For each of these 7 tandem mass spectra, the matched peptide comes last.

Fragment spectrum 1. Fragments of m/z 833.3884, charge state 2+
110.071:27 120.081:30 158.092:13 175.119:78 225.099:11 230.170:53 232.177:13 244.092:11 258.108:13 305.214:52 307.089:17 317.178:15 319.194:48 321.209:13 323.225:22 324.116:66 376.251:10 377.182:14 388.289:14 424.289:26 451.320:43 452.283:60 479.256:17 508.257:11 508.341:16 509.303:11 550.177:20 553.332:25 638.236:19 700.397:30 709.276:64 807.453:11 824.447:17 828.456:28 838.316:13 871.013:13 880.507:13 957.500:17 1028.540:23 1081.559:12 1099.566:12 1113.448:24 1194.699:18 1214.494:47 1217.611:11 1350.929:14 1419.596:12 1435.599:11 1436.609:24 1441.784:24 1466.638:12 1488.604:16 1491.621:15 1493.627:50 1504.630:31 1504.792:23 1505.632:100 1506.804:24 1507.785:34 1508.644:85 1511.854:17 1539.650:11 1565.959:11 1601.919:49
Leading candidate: [+304.2071]-FTFQEAANEC[+45.9877]R
Assignment confidence: good
Peak labels:
110.071 27 unknown
120.081 30 imm(F)
158.092 13 y1-NH3
175.119 78 y1
225.099 11 unknown
230.170 53 unknown
232.177 13 unknown
244.092 11 unknown
258.108 13 unknown
305.214 52 intact tag
307.089 17 y2-NH3
317.178 15 unknown
319.194 48 unknown
321.209 13 unknown
323.225 22 unknown
324.116 66 y2
376.251 10 unknown
377.182 14 int TFQ
388.289 14 unknown
424.289 26 a1
451.320 43 unknown
452.283 60 b1
479.256 17 unknown
508.257 11 unknown
508.341 16 unknown
509.303 11 unknown
550.177 20 y4-NH3
553.332 25 b2
638.236 19 y5
700.397 30 b3
709.276 64 y6
807.453 11 unknown
824.447 17 unknown
828.456 28 b4
838.316 13 y7
871.013 13 unknown
880.507 13 unknown
957.500 17 b5
1028.540 23 b6
1081.559 12 b7-H2O
1099.566 12 b7
1113.448 24 y9
1194.699 18 unknown
1214.494 47 y10
1217.611 11 unknown
1350.929 14 unknown
1419.596 12 unknown
1435.599 11 unknown
1436.609 24 unknown
1441.784 24 unknown
1466.638 12 unknown
1488.604 16 unknown
1491.621 15 unknown
1493.627 50 unknown
1504.630 31 unknown
1504.792 23 unknown
1505.632 100 unknown
1506.804 24 unknown
1507.785 34 unknown
1508.644 85 unknown
1511.854 17 unknown
1539.650 11 unknown
1565.959 11 unknown
1601.919 49 unknown

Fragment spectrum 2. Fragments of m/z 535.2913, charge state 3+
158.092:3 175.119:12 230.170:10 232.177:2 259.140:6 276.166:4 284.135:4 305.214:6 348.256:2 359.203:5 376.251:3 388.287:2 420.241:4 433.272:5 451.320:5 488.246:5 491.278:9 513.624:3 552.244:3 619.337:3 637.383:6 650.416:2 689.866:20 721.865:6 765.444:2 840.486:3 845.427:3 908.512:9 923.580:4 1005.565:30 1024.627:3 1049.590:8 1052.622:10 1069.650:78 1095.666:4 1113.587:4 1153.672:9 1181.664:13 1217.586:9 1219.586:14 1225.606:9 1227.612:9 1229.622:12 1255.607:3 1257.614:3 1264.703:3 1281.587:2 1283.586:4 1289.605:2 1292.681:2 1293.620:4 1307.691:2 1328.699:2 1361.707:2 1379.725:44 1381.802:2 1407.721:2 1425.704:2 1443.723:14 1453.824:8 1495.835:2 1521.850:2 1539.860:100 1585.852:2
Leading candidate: (+304.21)-ADK(+304.21)EEM(+15.99)TR
Assignment confidence: good
Mods: a TMTpro tag on the N-terminus, a TMTpro tag on K3 and oxidation on M6
Peak labels:
158.092 3 y1-NH3
175.119 12 y1
230.170 10 unknown
232.177 2 unknown
259.140 6 y2-NH3
276.166 4 y2
284.135 4 unknown
305.214 6 intact tag
348.256 2 a1
359.203 5 y3-CH4SO
376.251 3 b1
388.287 2 unknown
420.241 4 unknown
433.272 5 unknown
451.320 5 unknown
488.246 5 y4-CH4SO
491.278 9 b2
513.624 3 unknown
552.244 3 y4
619.337 3 unknown
637.383 6 unknown
650.416 2 unknown
689.866 20 unknown
721.865 6 unknown
765.444 2 unknown
840.486 3 unknown
845.427 3 unknown
908.512 9 unknown
923.580 4 b3
1005.565 30 unknown
1024.627 3 a4
1049.590 8 y6-CH4SO
1052.622 10 b4
1069.650 78 unknown
1095.666 4 unknown
1113.587 4 y6
1153.672 9 a5
1181.664 13 b5
1217.586 9 unknown
1219.586 14 unknown
1225.606 9 unknown
1227.612 9 unknown
1229.622 12 unknown
1255.607 3 unknown
1257.614 3 unknown
1264.703 3 b6-CH4SO
1281.587 2 unknown
1283.586 4 unknown
1289.605 2 unknown
1292.681 2 unknown
1293.620 4 unknown
1307.691 2 unknown
1328.699 2 b6
1361.707 2 unknown
1379.725 44 unknown
1381.802 2 unknown
1407.721 2 unknown
1425.704 2 unknown
1443.723 14 unknown
1453.824 8 unknown
1495.835 2 unknown
1521.850 2 unknown
1539.860 100 unknown
1585.852 2 unknown

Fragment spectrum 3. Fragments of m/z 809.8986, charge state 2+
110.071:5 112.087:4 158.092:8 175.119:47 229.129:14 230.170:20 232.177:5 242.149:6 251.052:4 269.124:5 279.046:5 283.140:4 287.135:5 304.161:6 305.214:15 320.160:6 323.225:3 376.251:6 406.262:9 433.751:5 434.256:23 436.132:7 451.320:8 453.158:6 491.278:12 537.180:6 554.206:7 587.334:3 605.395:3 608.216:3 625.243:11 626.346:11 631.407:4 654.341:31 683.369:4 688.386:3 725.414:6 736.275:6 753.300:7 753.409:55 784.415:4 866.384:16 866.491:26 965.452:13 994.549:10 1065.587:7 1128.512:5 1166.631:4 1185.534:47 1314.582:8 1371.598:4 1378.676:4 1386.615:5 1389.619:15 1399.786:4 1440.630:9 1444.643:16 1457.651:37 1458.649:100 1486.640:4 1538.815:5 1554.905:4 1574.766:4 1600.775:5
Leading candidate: [+304.2071]-EGYVLQATC[+45.9877]ER
Assignment confidence: good
Peak labels:
110.071 5 unknown
112.087 4 imm(R-NH3)
158.092 8 y1-NH3
175.119 47 y1
229.129 14 unknown
230.170 20 unknown
232.177 5 unknown
242.149 6 int LQ
251.052 4 int TC[+45.9877]
269.124 5 unknown
279.046 5 int C[+45.9877]E
283.140 4 unknown
287.135 5 y2-NH3
304.161 6 y2
305.214 15 intact tag
320.160 6 int GYV
323.225 3 unknown
376.251 6 unknown
406.262 9 a1
433.751 5 unknown
434.256 23 b1
436.132 7 y3-NH3
451.320 8 unknown
453.158 6 y3
491.278 12 b2
537.180 6 y4-NH3
554.206 7 y4
587.334 3 unknown
605.395 3 unknown
608.216 3 y5-NH3
625.243 11 y5
626.346 11 a3
631.407 4 unknown
654.341 31 b3
683.369 4 unknown
688.386 3 unknown
725.414 6 a4
736.275 6 y6-NH3
753.300 7 y6
753.409 55 b4
784.415 4 unknown
866.384 16 y7
866.491 26 b5
965.452 13 y8
994.549 10 b6
1065.587 7 b7
1128.512 5 y9
1166.631 4 b8
1185.534 47 y10
1314.582 8 unknown
1371.598 4 unknown
1378.676 4 unknown
1386.615 5 unknown
1389.619 15 unknown
1399.786 4 unknown
1440.630 9 unknown
1444.643 16 unknown
1457.651 37 unknown
1458.649 100 unknown
1486.640 4 unknown
1538.815 5 unknown
1554.905 4 unknown
1574.766 4 unknown
1600.775 5 unknown

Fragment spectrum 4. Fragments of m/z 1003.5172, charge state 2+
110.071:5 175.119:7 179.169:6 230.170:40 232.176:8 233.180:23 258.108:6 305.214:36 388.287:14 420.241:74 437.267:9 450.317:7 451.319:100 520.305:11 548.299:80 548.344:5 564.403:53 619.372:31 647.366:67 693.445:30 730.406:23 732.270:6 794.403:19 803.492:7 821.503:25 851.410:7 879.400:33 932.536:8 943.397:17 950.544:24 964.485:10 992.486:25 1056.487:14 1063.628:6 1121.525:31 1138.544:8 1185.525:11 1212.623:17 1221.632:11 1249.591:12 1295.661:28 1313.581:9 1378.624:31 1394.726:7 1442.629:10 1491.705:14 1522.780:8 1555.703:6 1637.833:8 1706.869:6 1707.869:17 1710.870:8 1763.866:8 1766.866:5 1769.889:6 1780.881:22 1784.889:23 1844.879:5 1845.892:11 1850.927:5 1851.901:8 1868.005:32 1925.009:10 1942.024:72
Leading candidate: [+304.2071]-DQVM[+15.9949]C[+45.9877]IEQEIK[+304.2071]
Assignment confidence: good
Peak labels:
110.071 5 unknown
175.119 7 unknown
179.169 6 unknown
230.170 40 unknown
232.176 8 unknown
233.180 23 unknown
258.108 6 int EQ
305.214 36 intact tag
388.287 14 unknown
420.241 74 b1
437.267 9 unknown
450.317 7 unknown
451.319 100 y1
520.305 11 a2
548.299 80 b2
548.344 5 unknown
564.403 53 y2
619.372 31 a3
647.366 67 b3
693.445 30 y3
730.406 23 b4-CH4SO
732.270 6 unknown
794.403 19 b4
803.492 7 y4-H2O
821.503 25 y4
851.410 7 unknown
879.400 33 b5-CH4SO
932.536 8 y5-H2O
943.397 17 b5
950.544 24 y5
964.485 10 unknown
992.486 25 b6-CH4SO
1056.487 14 b6
1063.628 6 y6
1121.525 31 b7-CH4SO
1138.544 8 unknown
1185.525 11 b7
1212.623 17 y7
1221.632 11 unknown
1249.591 12 b8-CH4SO
1295.661 28 y8-CH4SO
1313.581 9 b8
1378.624 31 b9-CH4SO
1394.726 7 y9-CH4SO
1442.629 10 b9
1491.705 14 b10-CH4SO
1522.780 8 y10-CH4SO
1555.703 6 b10
1637.833 8 unknown
1706.869 6 unknown
1707.869 17 unknown
1710.870 8 unknown
1763.866 8 unknown
1766.866 5 unknown
1769.889 6 unknown
1780.881 22 unknown
1784.889 23 unknown
1844.879 5 unknown
1845.892 11 unknown
1850.927 5 unknown
1851.901 8 unknown
1868.005 32 unknown
1925.009 10 unknown
1942.024 72 unknown

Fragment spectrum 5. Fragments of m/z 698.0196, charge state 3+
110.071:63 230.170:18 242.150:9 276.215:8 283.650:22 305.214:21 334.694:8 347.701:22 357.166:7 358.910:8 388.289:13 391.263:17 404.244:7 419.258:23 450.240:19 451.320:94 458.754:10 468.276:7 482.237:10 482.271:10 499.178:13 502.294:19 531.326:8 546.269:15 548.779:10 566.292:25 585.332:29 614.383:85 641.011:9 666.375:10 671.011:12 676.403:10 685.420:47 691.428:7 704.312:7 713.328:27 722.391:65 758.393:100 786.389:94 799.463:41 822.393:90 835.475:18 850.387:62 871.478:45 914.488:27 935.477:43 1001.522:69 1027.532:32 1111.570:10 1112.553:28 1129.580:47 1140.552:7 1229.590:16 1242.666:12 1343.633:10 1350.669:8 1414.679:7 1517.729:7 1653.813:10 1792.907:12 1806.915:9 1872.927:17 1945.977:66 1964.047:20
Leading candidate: (+304.21)-NM(+15.99)M(+15.99)HIQSDNAYK(+304.21)
Assignment confidence: firm
Mods: a TMTpro tag on the N-terminus, oxidation on M2, oxidation on M3 and a TMTpro tag on K12
Peak labels:
110.071 63 imm(H)
230.170 18 unknown
242.150 9 int IQ
276.215 8 unknown
283.650 22 unknown
305.214 21 intact tag
334.694 8 unknown
347.701 22 unknown
357.166 7 unknown
358.910 8 unknown
388.289 13 unknown
391.263 17 a1
404.244 7 unknown
419.258 23 b1
450.240 19 unknown
451.320 94 y1
458.754 10 unknown
468.276 7 unknown
482.237 10 b5²⁺
482.271 10 unknown
499.178 13 unknown
502.294 19 b2-CH4SO
531.326 8 unknown
546.269 15 b6²⁺
548.779 10 unknown
566.292 25 b2
585.332 29 unknown
614.383 85 y2
641.011 9 unknown
666.375 10 unknown
671.011 12 unknown
676.403 10 unknown
685.420 47 y3
691.428 7 unknown
704.312 7 b9²⁺
713.328 27 b3
722.391 65 unknown
758.393 100 unknown
786.389 94 b4-CH4SO
799.463 41 y4
822.393 90 a4
835.475 18 unknown
850.387 62 b4
871.478 45 unknown
914.488 27 y5
935.477 43 unknown
1001.522 69 y6
1027.532 32 b6-CH4SO
1111.570 10 y7-H2O
1112.553 28 y7-NH3
1129.580 47 y7
1140.552 7 unknown
1229.590 16 b8-CH4SO
1242.666 12 y8
1343.633 10 b9-CH4SO
1350.669 8 unknown
1414.679 7 unknown
1517.729 7 unknown
1653.813 10 unknown
1792.907 12 unknown
1806.915 9 unknown
1872.927 17 unknown
1945.977 66 unknown
1964.047 20 unknown

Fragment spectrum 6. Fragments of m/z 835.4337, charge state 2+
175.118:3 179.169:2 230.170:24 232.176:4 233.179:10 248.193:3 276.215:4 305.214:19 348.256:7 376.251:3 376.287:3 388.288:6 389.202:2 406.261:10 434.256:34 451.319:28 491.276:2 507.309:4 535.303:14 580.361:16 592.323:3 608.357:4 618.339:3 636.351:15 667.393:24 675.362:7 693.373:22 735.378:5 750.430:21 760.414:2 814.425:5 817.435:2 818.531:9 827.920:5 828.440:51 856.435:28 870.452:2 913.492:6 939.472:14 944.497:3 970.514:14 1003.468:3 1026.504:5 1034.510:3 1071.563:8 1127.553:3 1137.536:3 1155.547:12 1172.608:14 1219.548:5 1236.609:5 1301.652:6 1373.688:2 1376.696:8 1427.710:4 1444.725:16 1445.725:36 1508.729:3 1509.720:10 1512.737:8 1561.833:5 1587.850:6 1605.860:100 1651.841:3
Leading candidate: (+304.21)-ETTGYM(+15.99)SEK(+304.21)
Assignment confidence: firm
Mods: a TMTpro tag on the N-terminus, oxidation on M6 and a TMTpro tag on K9
Peak labels:
175.118 3 unknown
179.169 2 unknown
230.170 24 unknown
232.176 4 unknown
233.179 10 unknown
248.193 3 unknown
276.215 4 unknown
305.214 19 intact tag
348.256 7 unknown
376.251 3 unknown
376.287 3 unknown
388.288 6 unknown
389.202 2 unknown
406.261 10 a1
434.256 34 b1
451.319 28 y1
491.276 2 unknown
507.309 4 a2
535.303 14 b2
580.361 16 y2
592.323 3 unknown
608.357 4 a3
618.339 3 b3-H2O
636.351 15 b3
667.393 24 y3
675.362 7 b4-H2O
693.373 22 b4
735.378 5 unknown
750.430 21 y4-CH4SO
760.414 2 unknown
814.425 5 y4
817.435 2 unknown
818.531 9 unknown
827.920 5 unknown
828.440 51 a5
856.435 28 b5
870.452 2 unknown
913.492 6 y5-CH4SO
939.472 14 b6-CH4SO
944.497 3 unknown
970.514 14 y6-CH4SO
1003.468 3 b6
1026.504 5 b7-CH4SO
1034.510 3 y6
1071.563 8 y7-CH4SO
1127.553 3 unknown
1137.536 3 unknown
1155.547 12 b8-CH4SO
1172.608 14 y8-CH4SO
1219.548 5 b8
1236.609 5 y8
1301.652 6 unknown
1373.688 2 unknown
1376.696 8 unknown
1427.710 4 unknown
1444.725 16 unknown
1445.725 36 unknown
1508.729 3 unknown
1509.720 10 unknown
1512.737 8 unknown
1561.833 5 unknown
1587.850 6 unknown
1605.860 100 unknown
1651.841 3 unknown

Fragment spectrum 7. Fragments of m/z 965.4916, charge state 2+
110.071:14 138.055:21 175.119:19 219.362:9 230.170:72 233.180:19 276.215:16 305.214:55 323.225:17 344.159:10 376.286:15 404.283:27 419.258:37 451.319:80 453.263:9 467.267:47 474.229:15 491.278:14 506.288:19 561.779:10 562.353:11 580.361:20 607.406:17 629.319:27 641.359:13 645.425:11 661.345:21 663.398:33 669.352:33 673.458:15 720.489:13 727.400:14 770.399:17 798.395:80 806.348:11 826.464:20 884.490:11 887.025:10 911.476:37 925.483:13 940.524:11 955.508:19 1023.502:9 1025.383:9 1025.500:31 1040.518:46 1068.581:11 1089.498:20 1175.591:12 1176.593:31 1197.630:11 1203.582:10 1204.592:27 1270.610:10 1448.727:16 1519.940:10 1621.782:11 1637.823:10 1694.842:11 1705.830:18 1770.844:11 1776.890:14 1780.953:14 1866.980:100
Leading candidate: (+304.21)-NSYEIEYM(+15.99)EK(+304.21)
Assignment confidence: firm
Mods: a TMTpro tag on the N-terminus, oxidation on M8 and a TMTpro tag on K10
Peak labels:
110.071 14 unknown
138.055 21 unknown
175.119 19 unknown
219.362 9 unknown
230.170 72 unknown
233.180 19 unknown
276.215 16 unknown
305.214 55 intact tag
323.225 17 unknown
344.159 10 unknown
376.286 15 unknown
404.283 27 unknown
419.258 37 b1
451.319 80 y1
453.263 9 unknown
467.267 47 unknown
474.229 15 unknown
491.278 14 unknown
506.288 19 b2
561.779 10 unknown
562.353 11 y2-H2O
580.361 20 y2
607.406 17 unknown
629.319 27 unknown
641.359 13 a3
645.425 11 unknown
661.345 21 unknown
663.398 33 y3-CH4SO
669.352 33 b3
673.458 15 unknown
720.489 13 unknown
727.400 14 y3
770.399 17 a4
798.395 80 b4
806.348 11 unknown
826.464 20 y4-CH4SO
884.490 11 unknown
887.025 10 unknown
911.476 37 b5
925.483 13 unknown
940.524 11 unknown
955.508 19 y5-CH4SO
1023.502 9 b6-NH3
1025.383 9 unknown
1025.500 31 unknown
1040.518 46 b6
1068.581 11 y6-CH4SO
1089.498 20 unknown
1175.591 12 a7
1176.593 31 unknown
1197.630 11 y7-CH4SO
1203.582 10 b7
1204.592 27 unknown
1270.610 10 unknown
1448.727 16 unknown
1519.940 10 unknown
1621.782 11 unknown
1637.823 10 unknown
1694.842 11 unknown
1705.830 18 unknown
1770.844 11 unknown
1776.890 14 unknown
1780.953 14 unknown
1866.980 100 unknown

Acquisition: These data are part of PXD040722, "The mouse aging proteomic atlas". The sample is from Mus musculus. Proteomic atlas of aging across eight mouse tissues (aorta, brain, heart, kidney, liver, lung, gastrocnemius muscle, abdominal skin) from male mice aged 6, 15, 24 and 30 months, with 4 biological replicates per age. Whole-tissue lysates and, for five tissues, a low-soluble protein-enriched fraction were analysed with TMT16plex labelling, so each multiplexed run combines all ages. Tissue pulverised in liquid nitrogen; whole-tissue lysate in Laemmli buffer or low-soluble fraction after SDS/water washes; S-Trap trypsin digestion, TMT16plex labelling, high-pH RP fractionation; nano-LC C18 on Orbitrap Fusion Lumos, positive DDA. Proteins were cut into peptides with trypsin. MS instrument: Orbitrap Fusion Lumos.